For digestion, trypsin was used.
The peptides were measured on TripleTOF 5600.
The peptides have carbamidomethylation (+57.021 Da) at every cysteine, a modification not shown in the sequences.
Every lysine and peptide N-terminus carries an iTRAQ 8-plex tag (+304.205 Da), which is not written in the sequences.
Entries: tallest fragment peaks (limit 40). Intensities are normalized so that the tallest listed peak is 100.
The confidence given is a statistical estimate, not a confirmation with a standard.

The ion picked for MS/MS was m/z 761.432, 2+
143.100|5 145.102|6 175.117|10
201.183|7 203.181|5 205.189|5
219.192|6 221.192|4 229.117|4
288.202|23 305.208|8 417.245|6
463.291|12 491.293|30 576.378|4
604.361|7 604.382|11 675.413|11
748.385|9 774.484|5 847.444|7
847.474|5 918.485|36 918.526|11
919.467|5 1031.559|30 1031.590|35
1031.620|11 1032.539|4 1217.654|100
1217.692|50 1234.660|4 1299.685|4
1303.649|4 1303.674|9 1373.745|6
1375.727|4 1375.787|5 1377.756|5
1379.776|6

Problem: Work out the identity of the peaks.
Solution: 175.117 (y1+), 288.202 (y2+), 417.245 (y3+), 748.385 (y6+), 847.444 (y7+), 918.485 (y8+), 1031.559 (y9+), 491.293 (b1+), 604.382 (b2+), 675.413 (b3+), 774.484 (b4+), 1234.660 (b8+), 463.291 (a1+), 576.378 (a2+)

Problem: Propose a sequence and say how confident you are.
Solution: WIAVTTEEIR
Reliability: very strong, 99%

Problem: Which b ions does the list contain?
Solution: b1, b2, b3, b4 and b8.

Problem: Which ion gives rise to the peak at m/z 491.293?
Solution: It is b1+ at m/z 491.293: the first residue (W), charge 1+.

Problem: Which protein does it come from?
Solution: Titin (TTN, A0ABI8A553), residues 33014 to 33023.